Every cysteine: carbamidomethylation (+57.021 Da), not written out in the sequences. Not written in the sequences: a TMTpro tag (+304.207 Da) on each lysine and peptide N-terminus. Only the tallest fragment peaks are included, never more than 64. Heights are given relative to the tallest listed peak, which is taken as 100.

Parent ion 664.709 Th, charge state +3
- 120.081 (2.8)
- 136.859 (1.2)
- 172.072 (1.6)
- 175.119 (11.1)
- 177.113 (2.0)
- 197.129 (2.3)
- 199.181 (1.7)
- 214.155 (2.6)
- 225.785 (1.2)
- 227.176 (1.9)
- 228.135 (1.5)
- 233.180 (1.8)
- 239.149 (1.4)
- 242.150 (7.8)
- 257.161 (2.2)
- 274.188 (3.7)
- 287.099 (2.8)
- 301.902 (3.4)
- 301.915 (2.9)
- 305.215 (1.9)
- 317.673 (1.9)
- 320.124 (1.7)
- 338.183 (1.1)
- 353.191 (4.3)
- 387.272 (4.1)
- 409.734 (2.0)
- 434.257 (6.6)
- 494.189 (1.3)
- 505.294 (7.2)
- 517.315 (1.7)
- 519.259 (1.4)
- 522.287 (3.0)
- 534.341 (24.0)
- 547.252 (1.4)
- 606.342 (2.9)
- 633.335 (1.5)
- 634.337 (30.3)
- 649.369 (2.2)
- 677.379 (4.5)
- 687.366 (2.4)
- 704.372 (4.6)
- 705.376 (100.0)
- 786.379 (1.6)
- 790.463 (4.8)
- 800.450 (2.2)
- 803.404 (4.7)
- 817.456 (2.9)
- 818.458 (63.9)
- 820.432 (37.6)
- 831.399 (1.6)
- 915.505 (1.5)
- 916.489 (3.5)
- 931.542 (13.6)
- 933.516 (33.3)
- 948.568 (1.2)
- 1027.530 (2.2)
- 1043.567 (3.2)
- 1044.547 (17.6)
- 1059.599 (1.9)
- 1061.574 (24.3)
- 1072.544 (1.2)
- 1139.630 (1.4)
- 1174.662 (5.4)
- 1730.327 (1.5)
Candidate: EAEALLQLNGDFLVR, high, 99%
Modified residues: only the fixed ones | Calculated mass: 1991.1012 Da | Neutral mass: 1991.105 Da
Interpreted peaks:
705.376 b4+
818.458 b5+
820.432 y7+
933.516 y8+
634.337 b3+
1061.574 y9+
534.341 y4+
1044.547 y9-NH3+
931.542 b6+
175.119 y1+
242.150 int. LQ
505.294 b2+
434.257 b1+
1174.662 y10+
790.463 a5+
803.404 y7-NH3+
677.379 a4+
387.272 y3+
274.188 y2+
916.489 y8-NH3+
1043.567 y9-H2O+
522.287 y9-H2O++
606.342 a3+
120.081 immonium F
287.099 int. NGD
214.155 int. LQ-CO
687.366 b4-H2O+
800.450 b5-H2O+
649.369 y5+
257.161 y2-NH3+
1059.599 b7+
305.215 intact tag
227.176 int. LL
320.124 int. GDF
199.181 int. LL-CO
517.315 y4-NH3+
172.072 int. NG
228.135 int. LN
915.505 y8-H2O+

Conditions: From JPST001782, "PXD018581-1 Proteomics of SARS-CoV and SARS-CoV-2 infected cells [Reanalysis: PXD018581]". Experimental condition: organism: Homo sapiens; strain: H1299; material: cells. Proteolysis was carried out with trypsin. Instrument for these spectra: Q Exactive HF-X.